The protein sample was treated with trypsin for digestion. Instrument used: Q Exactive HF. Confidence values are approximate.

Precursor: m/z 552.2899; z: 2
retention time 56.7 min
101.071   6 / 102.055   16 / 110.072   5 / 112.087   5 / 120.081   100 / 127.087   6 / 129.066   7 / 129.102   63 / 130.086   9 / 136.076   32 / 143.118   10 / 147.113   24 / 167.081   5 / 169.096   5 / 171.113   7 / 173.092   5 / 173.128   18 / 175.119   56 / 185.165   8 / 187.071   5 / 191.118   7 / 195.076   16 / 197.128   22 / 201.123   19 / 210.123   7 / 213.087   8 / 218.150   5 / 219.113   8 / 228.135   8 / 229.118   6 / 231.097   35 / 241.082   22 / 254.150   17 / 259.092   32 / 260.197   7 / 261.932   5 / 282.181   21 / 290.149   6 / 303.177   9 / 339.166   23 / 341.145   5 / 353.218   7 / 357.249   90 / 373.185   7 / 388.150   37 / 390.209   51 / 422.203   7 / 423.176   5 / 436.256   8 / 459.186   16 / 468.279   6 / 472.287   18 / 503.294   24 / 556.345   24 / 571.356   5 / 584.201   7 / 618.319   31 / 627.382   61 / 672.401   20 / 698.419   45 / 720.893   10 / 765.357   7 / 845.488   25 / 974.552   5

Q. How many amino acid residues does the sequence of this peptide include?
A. Its length is 10 residues.

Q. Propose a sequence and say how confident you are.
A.
- EEFAAAQPLK (confidence 99%)

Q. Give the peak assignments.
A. 147.113: y1; 260.197: y2; 357.249: y3; 556.345: y5; 627.382: y6; 698.419: y7; 845.488: y8; 259.092: b2; 129.102: y1-H2O; 130.086: y1-NH3; 468.279: y4-NH3; 241.082: b2-H2O; 388.150: b3-H2O; 459.186: b4-H2O; 102.055: a1; 231.097: a2; 191.118: internal-FA-CO; 219.113: internal-FA; 290.149: internal-FAA; 101.071: imm. Q; 120.081: imm. F

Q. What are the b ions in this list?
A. b2.